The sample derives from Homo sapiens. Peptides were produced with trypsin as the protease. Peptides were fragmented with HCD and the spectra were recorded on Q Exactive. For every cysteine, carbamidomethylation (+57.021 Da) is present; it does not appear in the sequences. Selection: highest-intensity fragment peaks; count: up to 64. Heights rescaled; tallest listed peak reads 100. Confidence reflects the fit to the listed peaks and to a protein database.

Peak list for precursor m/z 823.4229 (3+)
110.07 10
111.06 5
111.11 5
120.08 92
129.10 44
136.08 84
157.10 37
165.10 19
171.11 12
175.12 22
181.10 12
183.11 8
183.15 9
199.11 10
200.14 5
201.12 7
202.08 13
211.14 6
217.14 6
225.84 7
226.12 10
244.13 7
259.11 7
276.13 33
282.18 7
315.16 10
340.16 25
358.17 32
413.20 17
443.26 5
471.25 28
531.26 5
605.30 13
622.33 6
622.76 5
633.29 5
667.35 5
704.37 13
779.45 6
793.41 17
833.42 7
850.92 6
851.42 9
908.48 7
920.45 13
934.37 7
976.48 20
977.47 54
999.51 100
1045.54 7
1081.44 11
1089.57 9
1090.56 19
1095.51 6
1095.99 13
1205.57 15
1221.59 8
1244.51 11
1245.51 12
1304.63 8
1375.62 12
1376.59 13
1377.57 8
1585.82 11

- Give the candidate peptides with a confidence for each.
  {"[Carbamyl]-LSNLPTVDPIAVCHELYNTIR": "probable"}

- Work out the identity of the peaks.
  y1+ +R: 175.12
y6+: 779.45
y7+ +E: 908.48
y8+ +H: 1045.54
y9+ +C: 1205.57
y10+ +V: 1304.63
y13+ +PIA: 1585.82
y13++: 793.41
y14++ +D: 850.92
y17++ +PTV: 999.51
y18+++ +L: 704.37
b1+ +[Carbamyl]-L: 157.10
b2+ +S: 244.13
b3+ +N: 358.17
b4+ +L: 471.25
b2-H2O+: 226.12
b3-H2O+: 340.16
a1+: 129.10
a4+: 443.26
internal-AV: 171.11
internal-PT-H2O: 181.10
internal-TV-H2O: 183.11
internal-LP-CO: 183.15
internal-PT: 199.11
internal-TV: 201.12
internal-SN: 202.08
internal-LP: 211.14
internal-PIA: 282.18
internal-SNL: 315.16
internal-PTVD: 413.20
imm. H: 110.07
imm. Y: 136.08
y14++ M+1: 851.42